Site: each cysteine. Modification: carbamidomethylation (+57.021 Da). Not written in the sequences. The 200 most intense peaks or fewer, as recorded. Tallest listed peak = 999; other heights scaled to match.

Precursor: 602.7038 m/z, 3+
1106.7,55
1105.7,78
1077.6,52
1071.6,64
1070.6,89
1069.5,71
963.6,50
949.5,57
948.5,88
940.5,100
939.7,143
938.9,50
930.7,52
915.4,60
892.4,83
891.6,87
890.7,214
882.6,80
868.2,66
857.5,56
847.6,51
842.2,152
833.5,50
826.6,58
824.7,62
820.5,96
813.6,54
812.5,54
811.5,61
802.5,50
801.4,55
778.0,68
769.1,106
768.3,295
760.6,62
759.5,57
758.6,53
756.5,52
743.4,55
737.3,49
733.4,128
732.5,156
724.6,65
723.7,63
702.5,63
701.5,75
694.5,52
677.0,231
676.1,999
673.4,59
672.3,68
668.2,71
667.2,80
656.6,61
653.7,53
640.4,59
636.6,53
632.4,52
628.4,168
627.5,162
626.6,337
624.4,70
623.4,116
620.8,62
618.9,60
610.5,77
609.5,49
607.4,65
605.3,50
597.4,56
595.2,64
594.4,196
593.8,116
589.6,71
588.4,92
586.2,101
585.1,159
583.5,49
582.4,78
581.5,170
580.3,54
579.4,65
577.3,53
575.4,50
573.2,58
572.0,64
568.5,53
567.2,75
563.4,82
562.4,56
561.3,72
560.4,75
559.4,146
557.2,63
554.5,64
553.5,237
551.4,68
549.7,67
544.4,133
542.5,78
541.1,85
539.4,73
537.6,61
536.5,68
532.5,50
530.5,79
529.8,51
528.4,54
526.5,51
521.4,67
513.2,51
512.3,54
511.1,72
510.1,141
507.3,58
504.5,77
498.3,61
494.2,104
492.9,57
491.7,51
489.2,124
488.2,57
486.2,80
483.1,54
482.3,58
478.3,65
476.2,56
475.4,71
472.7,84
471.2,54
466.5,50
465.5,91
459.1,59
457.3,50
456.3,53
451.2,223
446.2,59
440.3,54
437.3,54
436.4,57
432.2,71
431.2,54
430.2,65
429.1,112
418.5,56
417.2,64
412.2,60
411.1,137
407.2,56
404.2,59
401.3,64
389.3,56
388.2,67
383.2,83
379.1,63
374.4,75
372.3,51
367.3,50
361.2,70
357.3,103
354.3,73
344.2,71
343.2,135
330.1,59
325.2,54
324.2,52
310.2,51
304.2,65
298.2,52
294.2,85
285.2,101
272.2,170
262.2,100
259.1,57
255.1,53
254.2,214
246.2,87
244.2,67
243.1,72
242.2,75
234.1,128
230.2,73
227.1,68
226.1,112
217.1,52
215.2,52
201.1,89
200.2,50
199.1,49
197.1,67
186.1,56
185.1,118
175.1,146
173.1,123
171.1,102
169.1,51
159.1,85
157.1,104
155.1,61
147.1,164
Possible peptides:
#1 ASLALPQKVRPVATQVK (firm)
PTMs: none
Calculated mass: 1805.0887 Da
Precursor mass error: +0.5 ppm
Share of listed intensity explained: 20%
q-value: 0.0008
Species: Mus musculus
Observed mass: 1805.090 Da
Order not shown by the fragments: A1-S2, K8-P11, V12-A13, T14-Q15
Annotated peaks:
y1 +K: 147.1
y2 +V: 246.2
y4 +TQ: 475.4
y10++: 563.4
y12++ +PQ: 676.1
y12+++: 451.2
y13++ +L: 732.5
y14++ +A: 768.3
b2 +AS: 159.1
b3 +L: 272.2
b4 +A: 343.2
b5 +L: 456.3
b6 +P: 553.5
b11++: 581.5
y6-NH3: 628.4
b3-H2O: 254.2
b6 13C: 554.5

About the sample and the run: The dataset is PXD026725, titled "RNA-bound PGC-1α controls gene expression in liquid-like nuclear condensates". The sample material stems from Mus musculus. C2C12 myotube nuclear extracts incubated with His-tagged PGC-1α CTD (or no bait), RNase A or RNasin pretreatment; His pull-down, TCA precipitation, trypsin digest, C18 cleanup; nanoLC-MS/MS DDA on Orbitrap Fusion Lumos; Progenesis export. The peptides result from digestion with trypsin. Fragments were measured at unit resolution, so match them within 0.5 m/z.